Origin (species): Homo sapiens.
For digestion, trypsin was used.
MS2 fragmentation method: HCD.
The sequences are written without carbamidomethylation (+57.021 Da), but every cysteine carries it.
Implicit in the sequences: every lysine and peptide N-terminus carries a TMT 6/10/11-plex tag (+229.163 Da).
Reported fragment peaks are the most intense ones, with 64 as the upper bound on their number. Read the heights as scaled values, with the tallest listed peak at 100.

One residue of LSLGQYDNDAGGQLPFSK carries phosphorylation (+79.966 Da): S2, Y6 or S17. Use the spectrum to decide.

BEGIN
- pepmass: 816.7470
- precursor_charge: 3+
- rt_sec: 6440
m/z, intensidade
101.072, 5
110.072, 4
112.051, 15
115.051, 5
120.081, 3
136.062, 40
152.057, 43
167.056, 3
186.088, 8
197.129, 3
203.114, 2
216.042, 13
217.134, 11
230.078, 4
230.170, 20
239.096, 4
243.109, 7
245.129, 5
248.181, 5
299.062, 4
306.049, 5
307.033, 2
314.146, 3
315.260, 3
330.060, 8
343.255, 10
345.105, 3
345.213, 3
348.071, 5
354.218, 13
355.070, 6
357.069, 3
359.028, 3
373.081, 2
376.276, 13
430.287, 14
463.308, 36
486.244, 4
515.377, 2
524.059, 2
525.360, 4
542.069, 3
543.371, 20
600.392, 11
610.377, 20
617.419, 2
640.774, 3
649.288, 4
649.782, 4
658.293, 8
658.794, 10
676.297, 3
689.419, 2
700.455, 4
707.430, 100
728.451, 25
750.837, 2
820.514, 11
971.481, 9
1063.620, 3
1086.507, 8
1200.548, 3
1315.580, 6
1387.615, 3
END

The peptide is LSLGQY[Phospho]DNDAGGQLPFSK, with the modification on Y6. Take b2 at 430.287, b3 at 543.371 and b5 at 728.451: this evidence fits Y6 and not S2. There is a fit between y2 at 463.308, y3 at 610.377 and y4 at 707.430 and Y6, and none between y2 at 463.308, y3 at 610.377 and y4 at 707.430 and S17.

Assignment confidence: 0.99
Identified fragments: y1 = 376.276, y2 = 463.308, y3 = 610.377, y4 = 707.430, y4^2 = 354.218, y5 = 820.514, b1 = 343.255, b2 = 430.287, b3 = 543.371, b4 = 600.392, b5 = 728.451, b6 = 971.481, b7 = 1086.507, b8 = 1200.548, b9 = 1315.580, y4-18 = 689.419, y4-18^2 = 345.213, b3-18 = 525.360, a1 = 315.260, a3 = 515.377, a5 = 700.455, int(GG) = 115.051, int(GQ) = 186.088, int(PF-28) = 217.134, int(DN) = 230.078, int(GGQ) = 243.109, int(PF) = 245.129, int(AGGQ) = 314.146, int(DND) = 345.105, imm Q = 101.072, imm F = 120.081, imm Y(ph) = 216.042, cleaved tag = 230.170